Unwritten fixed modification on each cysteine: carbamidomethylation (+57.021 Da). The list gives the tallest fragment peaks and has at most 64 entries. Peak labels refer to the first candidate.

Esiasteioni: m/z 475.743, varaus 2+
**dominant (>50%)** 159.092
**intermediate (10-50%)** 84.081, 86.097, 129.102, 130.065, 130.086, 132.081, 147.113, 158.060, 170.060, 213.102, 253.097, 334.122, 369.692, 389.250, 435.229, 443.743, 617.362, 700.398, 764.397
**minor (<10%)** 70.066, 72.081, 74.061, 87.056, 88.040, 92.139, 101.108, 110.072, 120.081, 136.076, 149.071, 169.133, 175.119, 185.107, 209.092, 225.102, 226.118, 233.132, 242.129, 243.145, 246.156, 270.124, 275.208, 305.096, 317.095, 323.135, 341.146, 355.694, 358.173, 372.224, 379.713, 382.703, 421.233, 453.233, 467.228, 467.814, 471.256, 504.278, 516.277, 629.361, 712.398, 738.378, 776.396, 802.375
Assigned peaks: 147.113 is y1; 275.208 is y2; 389.250 is y3; 504.278 is y4; 617.362 is y5; 764.397 is y6; 382.703 is y6++; 334.122 is b2; 129.102 is y1-H2O; 130.086 is y1-NH3; 372.224 is y3-NH3; 700.398 is y6-CH4SO; 270.124 is b2-CH4SO; 443.743 is parent-CH4SO++; 467.228 is parent-NH3++; 358.173 is int(DNK); 471.256 is int(IDNK); 84.081 is immonium K-NH3; 86.097 is immonium L/I; 87.056 is immonium N; 88.040 is immonium D; 101.108 is immonium K; 159.092 is immonium W
Rank 1: WM(ox)IDNKK, 0.99
Mods: oxidation on M2
Elemental formula: C42H67N11O12S
Matched intensity: 53%
Cleavages seen: 6 of 6
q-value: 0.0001
Neutral mass: 949.471 Da

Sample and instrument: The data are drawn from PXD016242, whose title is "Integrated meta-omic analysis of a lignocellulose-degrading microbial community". Sample details: organism: SEM1b microbial consortium (Ruminiclostridium thermocellum, Coprothermobacter proteolyticus, Methanothermobacter thermautotrophicus and others); material: cells from culture; medium: spruce cellulose medium; time: 23 h. Peptides were produced with trypsin as the protease. Precursors were fragmented using HCD; instrument: Q Exactive.